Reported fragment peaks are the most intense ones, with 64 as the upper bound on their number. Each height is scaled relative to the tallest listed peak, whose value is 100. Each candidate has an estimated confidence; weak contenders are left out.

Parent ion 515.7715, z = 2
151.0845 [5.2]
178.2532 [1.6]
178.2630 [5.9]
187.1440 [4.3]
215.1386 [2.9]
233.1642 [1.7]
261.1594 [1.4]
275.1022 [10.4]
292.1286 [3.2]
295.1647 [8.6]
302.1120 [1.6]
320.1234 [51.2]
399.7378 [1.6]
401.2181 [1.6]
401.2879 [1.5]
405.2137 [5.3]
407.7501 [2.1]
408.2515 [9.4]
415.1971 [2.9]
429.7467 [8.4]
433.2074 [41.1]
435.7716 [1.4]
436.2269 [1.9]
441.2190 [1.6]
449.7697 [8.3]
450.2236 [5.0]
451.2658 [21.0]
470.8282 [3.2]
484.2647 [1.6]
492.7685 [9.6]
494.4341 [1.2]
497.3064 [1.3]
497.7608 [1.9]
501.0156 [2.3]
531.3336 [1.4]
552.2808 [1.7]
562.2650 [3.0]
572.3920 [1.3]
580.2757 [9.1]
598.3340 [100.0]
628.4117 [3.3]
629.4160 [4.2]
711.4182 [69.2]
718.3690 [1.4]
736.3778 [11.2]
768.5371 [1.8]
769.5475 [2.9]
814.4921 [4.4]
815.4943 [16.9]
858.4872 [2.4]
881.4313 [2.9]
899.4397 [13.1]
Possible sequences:
1. DGFLFRYI, 99%
PTMs: none
Monoisotopic mass: 1029.5284 Da
Bonds covered: 6 of 7
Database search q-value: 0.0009
Precursor neutral mass: 1029.528 Da
Residues whose order the peaks leave open: D1-G2
Interpreted peaks:
| m/z | ion |
|---|---|
| 233.1642 | internal FL-CO |
| 261.1594 | internal FL |
| 292.1286 | a3 |
| 295.1647 | y2 |
| 302.1120 | b3-H2O |
| 320.1234 | b3 |
| 405.2137 | a4 |
| 415.1971 | b4-H2O |
| 429.7467 | y6^2+ |
| 433.2074 | b4 |
| 441.2190 | b7-H2O^2+ |
| 450.2236 | b7^2+ |
| 451.2658 | y3 |
| 552.2808 | a5 |
| 562.2650 | b5-H2O |
| 580.2757 | b5 |
| 598.3340 | y4 |
| 711.4182 | y5 |
| 718.3690 | b6-H2O |
| 736.3778 | b6 |
| 858.4872 | y6 |
| 881.4313 | b7-H2O |
| 899.4397 | b7 |
Apparently also in the isolation window: TLWGGLLRL (2+), giving b2 215.1386, b3 401.2181, y3 401.2879, y6 628.4117, y7 814.4921

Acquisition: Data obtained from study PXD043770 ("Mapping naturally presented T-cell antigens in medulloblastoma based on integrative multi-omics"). Organism of origin: Homo sapiens. Conditions of this sample: material: brain tumor tissue; clinical group: medulloblastoma; extract: HLA class I immunoprecipitation (W6/32). No digest: the peptides were measured without adding a protease. The measurements used Orbitrap Fusion Lumos as the mass spectrometer and CID for fragmentation.